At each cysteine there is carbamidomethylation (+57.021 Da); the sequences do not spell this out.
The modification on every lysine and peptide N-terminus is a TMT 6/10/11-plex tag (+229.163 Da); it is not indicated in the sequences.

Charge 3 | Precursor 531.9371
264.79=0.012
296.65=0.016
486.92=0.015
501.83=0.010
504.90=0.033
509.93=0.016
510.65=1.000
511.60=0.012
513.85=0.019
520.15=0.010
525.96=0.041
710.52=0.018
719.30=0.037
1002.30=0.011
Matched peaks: none made
Peptide matches: unassigned
Neutral mass: 1592.789 Da

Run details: The sample was prepared from Saccharomyces cerevisiae. Sample details: run type: fraction series; method: TMT 2-plex, multinotch SPS-MS3, Orbitrap Fusion; fraction: fraction 15. Fragments were measured at unit resolution, so match them within 0.5 m/z.